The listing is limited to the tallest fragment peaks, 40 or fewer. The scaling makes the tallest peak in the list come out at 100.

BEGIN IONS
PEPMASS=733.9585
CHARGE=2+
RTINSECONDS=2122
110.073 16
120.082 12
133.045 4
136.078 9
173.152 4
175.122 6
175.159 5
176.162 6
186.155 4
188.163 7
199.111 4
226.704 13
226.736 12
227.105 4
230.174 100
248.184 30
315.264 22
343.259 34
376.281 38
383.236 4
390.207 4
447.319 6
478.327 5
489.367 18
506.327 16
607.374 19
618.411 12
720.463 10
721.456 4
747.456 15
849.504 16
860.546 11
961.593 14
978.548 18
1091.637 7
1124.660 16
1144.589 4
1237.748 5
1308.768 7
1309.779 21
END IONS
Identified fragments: 376.28 (y1), 489.37 (y2), 618.41 (y3), 747.46 (y4), 860.55 (y5), 961.59 (y6), 1124.66 (y7), 343.26 (b1), 506.33 (b2), 607.37 (b3), 720.46 (b4), 849.50 (b5), 978.55 (b6), 1091.64 (b7), 315.26 (a1), 478.33 (a2), 136.08 (imm. Y), 230.17 (intact tag), 721.46 (b4 isotope)
Peptide call: (tmt)-LYTLEELK(tmt) (almost certain, 99%)
Modifications: a TMT 6/10/11-plex tag on the N-terminus and a TMT 6/10/11-plex tag on K8
Calculated mass: 1465.8798 Da
Share of listed intensity explained: 68%
Bond coverage: 7 of 7
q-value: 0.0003
Residues the ladder does not order: none

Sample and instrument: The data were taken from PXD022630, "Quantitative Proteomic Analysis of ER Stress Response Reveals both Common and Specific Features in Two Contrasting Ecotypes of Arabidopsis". Sampled organism(s): Arabidopsis thaliana. Recorded for this sample: material: whole seedlings. enzyme=trypsin. Acquired on Q Exactive with HCD.